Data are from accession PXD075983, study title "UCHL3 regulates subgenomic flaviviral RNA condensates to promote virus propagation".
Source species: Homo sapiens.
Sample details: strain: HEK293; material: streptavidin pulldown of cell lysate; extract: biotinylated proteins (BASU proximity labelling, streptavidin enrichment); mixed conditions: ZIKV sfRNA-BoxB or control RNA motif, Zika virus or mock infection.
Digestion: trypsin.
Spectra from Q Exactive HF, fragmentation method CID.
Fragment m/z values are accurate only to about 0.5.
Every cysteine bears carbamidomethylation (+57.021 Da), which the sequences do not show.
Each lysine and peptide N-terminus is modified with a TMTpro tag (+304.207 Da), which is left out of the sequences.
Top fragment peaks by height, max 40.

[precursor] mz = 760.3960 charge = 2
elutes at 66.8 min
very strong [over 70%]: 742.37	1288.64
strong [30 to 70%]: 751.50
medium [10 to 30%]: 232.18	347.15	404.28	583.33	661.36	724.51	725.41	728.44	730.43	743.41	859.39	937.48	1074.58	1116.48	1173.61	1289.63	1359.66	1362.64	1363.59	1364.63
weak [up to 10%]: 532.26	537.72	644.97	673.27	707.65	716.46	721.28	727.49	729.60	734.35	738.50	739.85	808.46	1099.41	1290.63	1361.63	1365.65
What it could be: {"VQEFEHVN[+0.9840]GR": "firm, 99%"}
Mods: deamidation on N8
Elemental formula: C60[13C]7H103N17[15N]2O21
Mass error: +1.5 ppm
Matched intensity: 53%
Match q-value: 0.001
Protein match: Chromodomain-helicase-DNA-binding protein 4 (CHD4, Q14839)
Organism: Homo sapiens
Observed mass: 1518.777 Da
Order taken from the database: none
Labelled peaks:
232.18	y2
347.15	y3
404.28	b1
532.26	b2
537.72	b6++
583.33	y5
644.97	b8++
661.36	b3
673.27	b9++
751.50	precursor-H2O++
808.46	b4
859.39	y7
937.48	b5
1074.58	b6
1099.41	y9-NH3
1116.48	y9
1173.61	b7
1288.64	b8
1289.63	b8 isotope